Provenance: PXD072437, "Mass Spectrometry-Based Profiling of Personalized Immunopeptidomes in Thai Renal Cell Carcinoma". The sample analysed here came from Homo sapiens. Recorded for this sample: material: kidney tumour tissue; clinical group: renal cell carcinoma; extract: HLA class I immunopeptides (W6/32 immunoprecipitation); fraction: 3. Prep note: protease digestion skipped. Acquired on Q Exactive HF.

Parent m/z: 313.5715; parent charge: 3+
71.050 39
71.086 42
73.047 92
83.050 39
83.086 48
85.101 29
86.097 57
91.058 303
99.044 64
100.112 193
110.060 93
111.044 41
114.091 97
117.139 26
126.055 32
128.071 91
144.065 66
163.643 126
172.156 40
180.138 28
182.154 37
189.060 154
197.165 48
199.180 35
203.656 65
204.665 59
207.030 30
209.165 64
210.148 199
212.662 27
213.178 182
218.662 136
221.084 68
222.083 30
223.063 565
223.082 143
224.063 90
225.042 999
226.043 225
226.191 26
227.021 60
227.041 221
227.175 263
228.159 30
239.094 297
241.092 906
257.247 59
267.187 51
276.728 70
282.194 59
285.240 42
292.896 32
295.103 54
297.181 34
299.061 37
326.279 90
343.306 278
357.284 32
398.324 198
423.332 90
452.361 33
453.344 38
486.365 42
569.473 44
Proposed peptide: IILLLLKI
Posterior probability: 0.55
Ions assigned: 86.097 imm(L/I); 114.091 y1-H2O; 199.180 a2; 209.165 b2-H2O; 227.175 b2; 453.344 b4; 486.365 y4